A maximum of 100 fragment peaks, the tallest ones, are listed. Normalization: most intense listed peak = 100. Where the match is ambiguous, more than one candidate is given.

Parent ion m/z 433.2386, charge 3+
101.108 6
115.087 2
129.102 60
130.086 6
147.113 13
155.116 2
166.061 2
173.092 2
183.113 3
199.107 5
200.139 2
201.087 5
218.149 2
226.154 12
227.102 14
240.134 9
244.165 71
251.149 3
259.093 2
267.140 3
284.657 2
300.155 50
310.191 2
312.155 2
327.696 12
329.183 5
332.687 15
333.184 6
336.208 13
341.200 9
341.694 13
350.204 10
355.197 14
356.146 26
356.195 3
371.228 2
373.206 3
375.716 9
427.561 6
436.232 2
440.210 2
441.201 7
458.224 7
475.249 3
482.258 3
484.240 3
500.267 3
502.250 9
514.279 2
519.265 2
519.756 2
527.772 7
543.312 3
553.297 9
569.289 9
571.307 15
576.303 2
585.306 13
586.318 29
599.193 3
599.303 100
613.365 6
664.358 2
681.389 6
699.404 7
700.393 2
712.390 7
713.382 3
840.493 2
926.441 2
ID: KAEEKLPEEPK (confidence 99%)
Modifications: none; Formula: C57H96N14O20; Calculated mass: 1296.6925 Da; Intensity explained: 79%; Bond coverage: 10 of 10; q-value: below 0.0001; Species: Nasonia vitripennis; Order taken from the database: none
Annotated peaks:
m/z 599.30: y5+
m/z 244.17: y2+
m/z 129.10: y1-H2O+
m/z 300.16: y5++
m/z 586.32: b5+
m/z 356.15: internal-PEE
m/z 355.20: y3-H2O+
m/z 227.10: internal-PE
m/z 341.69: b6-NH3++
m/z 147.11: y1+
m/z 585.31: y10++
m/z 226.15: y2-H2O+
m/z 350.20: b6++
m/z 502.25: y4+
m/z 341.20: b6-H2O++
m/z 569.29: b5-NH3+
m/z 712.39: y6+
m/z 458.22: b4+
m/z 699.40: b6+
m/z 441.20: b4-NH3+
m/z 527.77: b9++
m/z 101.11: a1+
m/z 681.39: b6-H2O+
m/z 130.09: y1-NH3+
m/z 427.56: precursor-NH3+++
m/z 201.09: internal-AE
m/z 199.11: internal-PE-CO
m/z 329.18: b3+
m/z 484.24: y4-H2O+
m/z 373.21: y3+
m/z 183.11: b2-NH3+
m/z 312.16: b3-NH3+
m/z 173.09: internal-AE-CO
m/z 440.21: b4-H2O+
m/z 259.09: internal-EE
m/z 576.30: b10++
m/z 200.14: b2+
m/z 371.23: internal-EKL
m/z 519.27: b9-NH3++
m/z 284.66: b5-H2O++

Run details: The sample derives from Nasonia vitripennis. Proteolysis was carried out with trypsin. Acquisition was done on Q Exactive HF.